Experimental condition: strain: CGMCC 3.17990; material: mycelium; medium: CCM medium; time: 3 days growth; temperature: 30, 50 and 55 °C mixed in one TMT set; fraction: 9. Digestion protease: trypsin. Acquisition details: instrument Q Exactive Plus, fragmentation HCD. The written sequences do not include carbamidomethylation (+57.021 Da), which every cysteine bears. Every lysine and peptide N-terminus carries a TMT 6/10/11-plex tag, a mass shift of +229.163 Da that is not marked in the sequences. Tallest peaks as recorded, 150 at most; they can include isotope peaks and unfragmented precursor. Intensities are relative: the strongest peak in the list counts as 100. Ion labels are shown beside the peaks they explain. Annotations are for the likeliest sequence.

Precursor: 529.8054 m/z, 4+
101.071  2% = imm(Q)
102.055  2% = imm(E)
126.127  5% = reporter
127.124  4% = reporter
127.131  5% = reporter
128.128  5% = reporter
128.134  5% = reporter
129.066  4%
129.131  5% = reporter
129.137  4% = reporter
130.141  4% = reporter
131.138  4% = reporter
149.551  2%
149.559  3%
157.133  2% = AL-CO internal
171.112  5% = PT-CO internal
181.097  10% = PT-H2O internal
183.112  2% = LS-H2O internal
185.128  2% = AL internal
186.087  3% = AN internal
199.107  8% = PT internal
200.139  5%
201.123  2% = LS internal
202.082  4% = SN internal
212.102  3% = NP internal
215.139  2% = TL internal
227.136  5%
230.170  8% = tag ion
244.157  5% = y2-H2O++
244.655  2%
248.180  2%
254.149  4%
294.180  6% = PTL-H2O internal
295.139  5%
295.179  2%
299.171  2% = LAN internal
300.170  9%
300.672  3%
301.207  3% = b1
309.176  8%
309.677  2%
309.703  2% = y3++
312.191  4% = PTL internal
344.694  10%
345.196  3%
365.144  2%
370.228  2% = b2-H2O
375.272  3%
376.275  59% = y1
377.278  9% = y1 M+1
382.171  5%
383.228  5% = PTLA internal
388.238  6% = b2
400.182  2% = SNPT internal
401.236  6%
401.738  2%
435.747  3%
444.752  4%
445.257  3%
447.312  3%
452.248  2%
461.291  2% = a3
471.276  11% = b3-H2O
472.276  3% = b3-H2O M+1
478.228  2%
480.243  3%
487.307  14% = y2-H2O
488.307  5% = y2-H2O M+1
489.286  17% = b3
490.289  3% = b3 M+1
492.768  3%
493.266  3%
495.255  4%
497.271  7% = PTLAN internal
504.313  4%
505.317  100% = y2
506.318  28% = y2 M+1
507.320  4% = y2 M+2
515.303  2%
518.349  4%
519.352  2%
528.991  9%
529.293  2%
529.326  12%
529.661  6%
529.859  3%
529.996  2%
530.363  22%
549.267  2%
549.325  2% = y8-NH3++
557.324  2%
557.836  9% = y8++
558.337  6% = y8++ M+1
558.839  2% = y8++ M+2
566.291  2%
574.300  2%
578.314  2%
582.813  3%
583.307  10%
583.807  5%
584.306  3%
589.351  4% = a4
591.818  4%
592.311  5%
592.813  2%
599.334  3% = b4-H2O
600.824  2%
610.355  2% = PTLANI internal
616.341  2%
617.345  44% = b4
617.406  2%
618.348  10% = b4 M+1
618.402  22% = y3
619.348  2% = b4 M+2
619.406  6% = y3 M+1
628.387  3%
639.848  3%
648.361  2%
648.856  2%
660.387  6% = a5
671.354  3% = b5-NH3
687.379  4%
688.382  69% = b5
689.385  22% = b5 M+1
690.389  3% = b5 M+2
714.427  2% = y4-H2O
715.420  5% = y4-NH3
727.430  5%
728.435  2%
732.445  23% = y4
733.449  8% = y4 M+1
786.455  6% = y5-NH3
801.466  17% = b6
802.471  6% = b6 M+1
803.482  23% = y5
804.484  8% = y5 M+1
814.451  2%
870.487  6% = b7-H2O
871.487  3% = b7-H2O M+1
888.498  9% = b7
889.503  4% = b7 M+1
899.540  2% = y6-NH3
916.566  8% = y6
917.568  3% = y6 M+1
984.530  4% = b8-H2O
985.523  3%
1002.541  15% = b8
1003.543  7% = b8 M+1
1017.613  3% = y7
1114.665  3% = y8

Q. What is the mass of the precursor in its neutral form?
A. Applying (m/z − 1.00728) × 4 yields 2115.192 Da.

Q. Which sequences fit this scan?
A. ASTQALSNPTLANIEK [99%]

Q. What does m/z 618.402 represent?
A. m/z 618.402 represents y3, namely the last 3 residues (IEK), charge 1+.

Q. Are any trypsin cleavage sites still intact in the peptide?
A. None were missed.

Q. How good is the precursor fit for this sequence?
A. The m/z should be 529.8058 in theory, so the error is -0.8 ppm.